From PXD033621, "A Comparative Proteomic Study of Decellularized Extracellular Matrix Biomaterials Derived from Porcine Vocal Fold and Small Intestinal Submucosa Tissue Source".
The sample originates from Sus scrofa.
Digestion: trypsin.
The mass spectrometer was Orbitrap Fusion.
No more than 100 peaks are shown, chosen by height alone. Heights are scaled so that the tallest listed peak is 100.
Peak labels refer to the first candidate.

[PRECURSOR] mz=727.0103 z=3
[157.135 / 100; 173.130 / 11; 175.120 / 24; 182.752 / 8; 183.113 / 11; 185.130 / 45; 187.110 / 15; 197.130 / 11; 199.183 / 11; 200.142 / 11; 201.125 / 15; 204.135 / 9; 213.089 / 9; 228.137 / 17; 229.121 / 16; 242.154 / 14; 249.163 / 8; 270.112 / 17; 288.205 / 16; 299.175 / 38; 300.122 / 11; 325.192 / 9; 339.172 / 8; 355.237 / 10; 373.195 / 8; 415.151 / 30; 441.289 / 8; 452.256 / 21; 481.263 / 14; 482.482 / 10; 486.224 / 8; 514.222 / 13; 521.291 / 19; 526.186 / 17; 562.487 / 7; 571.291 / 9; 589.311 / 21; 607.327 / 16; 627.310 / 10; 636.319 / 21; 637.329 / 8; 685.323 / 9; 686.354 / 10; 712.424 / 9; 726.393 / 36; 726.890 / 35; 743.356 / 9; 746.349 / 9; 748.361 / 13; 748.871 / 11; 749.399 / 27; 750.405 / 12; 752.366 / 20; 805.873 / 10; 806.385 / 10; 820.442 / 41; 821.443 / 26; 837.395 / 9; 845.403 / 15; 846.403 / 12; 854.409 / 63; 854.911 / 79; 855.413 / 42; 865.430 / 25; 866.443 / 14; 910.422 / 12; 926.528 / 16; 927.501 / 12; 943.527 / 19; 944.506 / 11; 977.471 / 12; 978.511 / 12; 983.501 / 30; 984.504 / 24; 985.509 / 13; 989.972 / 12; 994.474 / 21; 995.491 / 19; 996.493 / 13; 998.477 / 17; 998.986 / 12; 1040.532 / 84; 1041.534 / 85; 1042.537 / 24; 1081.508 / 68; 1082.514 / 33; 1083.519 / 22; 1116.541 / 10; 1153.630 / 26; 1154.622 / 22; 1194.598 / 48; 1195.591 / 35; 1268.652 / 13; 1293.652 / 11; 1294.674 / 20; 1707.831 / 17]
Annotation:
- 157.135: a2+
- 183.113: y3++
- 185.130: b2+
- 200.142: y2-H2O+
- 201.125: y2-NH3+
- 242.154: b3+
- 300.122: internal-PDS
- 325.192: b4-H2O+
- 415.151: internal-PDSD
- 452.256: y4+
- 514.222: internal-PDSDV
- 571.291: y5-H2O+
- 589.311: y5+
- 748.361: y13++
- 805.873: y14++
- 845.403: y15-H2O++
- 854.409: y15++
- 854.911: y15++ 13C
- 855.413: y15++ 13C2
- 865.430: y7+
- 910.422: y16-NH3++
- 994.474: y8+
- 1081.508: y9+
- 1082.514: y9+ 13C
- 1083.519: y9+ 13C2
- 1194.598: y10+
- 1195.591: y10+ 13C
- 1293.652: y11+
- 1707.831: y15+
Hits:
#1 AIGTEPDSDVLSEIM[Dioxidation]HSFAK, probability 90%
Modified residues: dioxidation on M15; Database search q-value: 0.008; Measured neutral mass: 2178.009 Da; Order not shown by the fragments: A1-I2, T4-E5, S8-D9, I14-M15, F18-K20